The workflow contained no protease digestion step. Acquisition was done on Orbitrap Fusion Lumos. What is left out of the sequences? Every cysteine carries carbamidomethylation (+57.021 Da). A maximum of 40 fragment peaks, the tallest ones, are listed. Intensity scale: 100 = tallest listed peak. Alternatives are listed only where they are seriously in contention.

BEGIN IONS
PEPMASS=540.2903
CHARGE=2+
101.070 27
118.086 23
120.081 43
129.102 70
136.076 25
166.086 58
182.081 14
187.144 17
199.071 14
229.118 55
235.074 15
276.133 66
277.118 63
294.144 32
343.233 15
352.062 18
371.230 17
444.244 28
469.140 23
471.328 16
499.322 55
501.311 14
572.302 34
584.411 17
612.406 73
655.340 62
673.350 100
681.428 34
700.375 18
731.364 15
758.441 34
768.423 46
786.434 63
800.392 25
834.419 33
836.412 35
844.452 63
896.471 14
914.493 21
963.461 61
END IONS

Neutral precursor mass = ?
Using (m/z − 1.00728) × 2, the mass is 1078.566 Da.

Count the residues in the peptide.
9 residues in total.

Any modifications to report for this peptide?
No modifications to list.

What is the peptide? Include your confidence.
TDKVQTLQF
Estimated probability: 0.99
Also possible: none close

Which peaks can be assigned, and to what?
[(101.070, "immonium Q"), (120.081, "immonium F"), (166.086, "y1"), (199.071, "b2-H2O"), (276.133, "y2-H2O"), (277.118, "y2-NH3"), (294.144, "y2"), (444.244, "b4"), (572.302, "b5"), (655.340, "b6-H2O"), (673.350, "b6"), (758.441, "a7"), (768.423, "b7-H2O"), (786.434, "b7"), (914.493, "b8")]

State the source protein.
Periodic tryptophan protein 1 homolog (PWP1, Q13610, Homo sapiens), residues 299 to 307.

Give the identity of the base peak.
Ion: b6. m/z: 673.350. Corresponds to the first 6 residues (TDKVQT), charge 1+.